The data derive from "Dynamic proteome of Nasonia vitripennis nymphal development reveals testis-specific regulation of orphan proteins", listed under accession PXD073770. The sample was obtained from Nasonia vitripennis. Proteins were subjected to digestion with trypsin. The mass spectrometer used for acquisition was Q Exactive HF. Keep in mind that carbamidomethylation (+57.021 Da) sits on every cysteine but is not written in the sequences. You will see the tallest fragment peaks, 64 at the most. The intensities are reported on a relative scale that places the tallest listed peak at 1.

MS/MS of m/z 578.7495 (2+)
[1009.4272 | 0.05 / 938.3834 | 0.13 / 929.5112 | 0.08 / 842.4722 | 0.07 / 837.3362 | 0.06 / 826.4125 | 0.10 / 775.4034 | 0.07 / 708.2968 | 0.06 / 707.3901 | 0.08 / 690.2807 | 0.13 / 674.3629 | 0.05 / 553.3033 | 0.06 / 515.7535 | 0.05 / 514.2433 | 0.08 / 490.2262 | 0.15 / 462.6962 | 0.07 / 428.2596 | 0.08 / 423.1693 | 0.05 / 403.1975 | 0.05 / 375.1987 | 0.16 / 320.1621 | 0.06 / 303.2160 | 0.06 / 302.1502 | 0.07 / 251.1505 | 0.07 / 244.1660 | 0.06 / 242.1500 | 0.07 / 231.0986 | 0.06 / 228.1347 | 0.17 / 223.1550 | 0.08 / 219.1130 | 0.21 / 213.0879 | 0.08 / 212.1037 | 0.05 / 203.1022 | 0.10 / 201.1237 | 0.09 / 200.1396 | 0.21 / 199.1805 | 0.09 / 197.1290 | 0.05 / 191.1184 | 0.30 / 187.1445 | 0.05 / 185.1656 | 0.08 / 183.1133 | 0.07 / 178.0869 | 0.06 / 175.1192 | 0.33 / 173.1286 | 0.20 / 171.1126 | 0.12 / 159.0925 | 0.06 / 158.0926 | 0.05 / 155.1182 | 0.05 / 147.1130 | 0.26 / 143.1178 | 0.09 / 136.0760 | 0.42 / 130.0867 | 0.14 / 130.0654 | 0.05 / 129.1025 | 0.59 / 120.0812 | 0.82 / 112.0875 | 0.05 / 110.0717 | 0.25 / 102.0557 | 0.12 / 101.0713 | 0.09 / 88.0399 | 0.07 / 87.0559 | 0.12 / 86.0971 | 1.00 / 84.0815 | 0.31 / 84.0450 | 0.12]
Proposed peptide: FATEW[Dioxidation]DAER [fairly high]
Mods: dioxidation on W5; Explained intensity: 33%; Cleavages seen: 7 of 8; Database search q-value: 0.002; Order not fixed by the main ion series: A7-E8
What each peak is:
- F immonium, 120.0812
- y1, 175.1192
- a2, 191.1184
- b2, 219.1130
- y3, 375.1987
- y4, 490.2262
- y5-H2O, 690.2807
- y7, 938.3834
- E immonium, 102.0557
- E-H2O immonium, 84.0450
- D immonium, 88.0399
- b3-H2O, 302.1502
- W immonium, 159.0925
- b3, 320.1621
- y6, 837.3362
- y5, 708.2968
- y1-NH3, 158.0926
- y8, 1009.4272
- R-NH3 immonium, 112.0875